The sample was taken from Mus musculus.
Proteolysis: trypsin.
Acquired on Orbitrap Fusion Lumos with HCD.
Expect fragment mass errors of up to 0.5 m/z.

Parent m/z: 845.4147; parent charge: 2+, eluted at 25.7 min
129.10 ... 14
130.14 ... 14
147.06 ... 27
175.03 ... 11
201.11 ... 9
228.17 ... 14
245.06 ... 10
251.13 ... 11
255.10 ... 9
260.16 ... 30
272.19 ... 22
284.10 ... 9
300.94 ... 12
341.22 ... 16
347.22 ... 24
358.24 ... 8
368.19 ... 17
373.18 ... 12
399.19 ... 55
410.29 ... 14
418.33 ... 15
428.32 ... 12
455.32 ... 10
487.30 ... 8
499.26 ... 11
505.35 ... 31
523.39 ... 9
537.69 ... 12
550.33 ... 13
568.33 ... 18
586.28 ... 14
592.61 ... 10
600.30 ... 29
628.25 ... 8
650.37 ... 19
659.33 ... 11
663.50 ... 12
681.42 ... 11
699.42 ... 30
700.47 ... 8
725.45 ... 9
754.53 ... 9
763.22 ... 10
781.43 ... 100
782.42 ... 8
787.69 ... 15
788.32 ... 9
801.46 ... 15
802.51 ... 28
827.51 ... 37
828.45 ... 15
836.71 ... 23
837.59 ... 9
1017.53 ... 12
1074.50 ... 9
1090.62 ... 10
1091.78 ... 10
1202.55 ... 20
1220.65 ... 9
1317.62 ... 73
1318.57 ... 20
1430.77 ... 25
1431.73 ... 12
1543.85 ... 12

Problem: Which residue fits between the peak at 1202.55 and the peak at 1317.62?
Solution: The peaks are 115.07 apart, matching aspartate (D) with residue mass 115.03.

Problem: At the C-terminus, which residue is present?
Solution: K, that is, lysine.

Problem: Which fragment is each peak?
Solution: y1 (147.06), y2 (260.16), y3 (373.18), y10 (1090.62), b2 (272.19), b5 (600.30), b6 (699.42), b7 (802.51), b9 (1017.53), b10 (1074.50), b11 (1202.55), b12 (1317.62), b13 (1430.77), b14 (1543.85), y1-18 (129.10), y9-18^2 (487.30), b2-17 (255.10), b6-18 (681.42), parent-18^2 (836.71), b6 iso1 (700.47), b12 iso1 (1318.57), b13 iso1 (1431.73)

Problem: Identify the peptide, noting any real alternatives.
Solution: DRVNDVCTNGQDLIK
Reliability: 0.99

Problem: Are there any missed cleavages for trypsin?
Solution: 1 altogether: after R2.

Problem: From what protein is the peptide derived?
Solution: Spectrin alpha chain, non-erythrocytic 1 (Sptan1, P16546), residues 1924 to 1938.

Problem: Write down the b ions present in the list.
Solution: b2, b5, b6, b7, b9, b10, b11, b12, b13 and b14.